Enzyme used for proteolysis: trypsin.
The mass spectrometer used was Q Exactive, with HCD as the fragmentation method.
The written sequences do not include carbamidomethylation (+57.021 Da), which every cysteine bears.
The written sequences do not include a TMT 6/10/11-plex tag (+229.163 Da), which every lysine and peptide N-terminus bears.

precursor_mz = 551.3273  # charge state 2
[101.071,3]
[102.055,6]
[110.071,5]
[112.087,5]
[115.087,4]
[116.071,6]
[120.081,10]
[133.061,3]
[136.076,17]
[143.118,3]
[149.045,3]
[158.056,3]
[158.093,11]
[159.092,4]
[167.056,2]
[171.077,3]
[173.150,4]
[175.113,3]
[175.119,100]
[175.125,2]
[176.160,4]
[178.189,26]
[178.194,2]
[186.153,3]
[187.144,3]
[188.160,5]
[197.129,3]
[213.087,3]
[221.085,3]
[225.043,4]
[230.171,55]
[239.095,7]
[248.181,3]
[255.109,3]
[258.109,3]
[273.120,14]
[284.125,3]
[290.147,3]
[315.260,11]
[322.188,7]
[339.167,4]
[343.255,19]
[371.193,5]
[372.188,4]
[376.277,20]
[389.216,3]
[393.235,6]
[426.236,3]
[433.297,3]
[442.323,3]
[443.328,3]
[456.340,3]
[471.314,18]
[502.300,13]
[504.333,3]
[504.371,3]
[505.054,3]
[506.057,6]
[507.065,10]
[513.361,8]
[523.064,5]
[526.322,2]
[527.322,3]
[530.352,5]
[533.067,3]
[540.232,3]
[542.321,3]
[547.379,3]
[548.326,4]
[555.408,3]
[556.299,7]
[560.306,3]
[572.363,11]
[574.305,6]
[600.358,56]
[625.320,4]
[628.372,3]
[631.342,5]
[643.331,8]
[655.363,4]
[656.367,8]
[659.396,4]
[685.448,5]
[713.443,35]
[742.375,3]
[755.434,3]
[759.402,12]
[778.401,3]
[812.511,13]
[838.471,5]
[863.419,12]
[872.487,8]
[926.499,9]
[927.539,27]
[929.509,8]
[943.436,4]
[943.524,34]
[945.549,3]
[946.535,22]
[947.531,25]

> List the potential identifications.
LQELVDR (very strong, 99%)

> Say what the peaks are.
175.119 y1+ | 290.147 y2+ | 389.216 y3+ | 502.300 y4+ | 631.342 y5+ | 759.402 y6+ | 343.255 b1+ | 471.314 b2+ | 600.358 b3+ | 713.443 b4+ | 812.511 b5+ | 927.539 b6+ | 158.093 y1-NH3+ | 273.120 y2-NH3+ | 372.188 y3-NH3+ | 742.375 y6-NH3+ | 315.260 a1+ | 572.363 a3+ | 685.448 a4+ | 542.321 parent-H2O++ | 258.109 int. QE | 371.193 int. QEL | 101.071 immonium Q | 102.055 immonium E | 112.087 immonium R-NH3 | 230.171 whole tag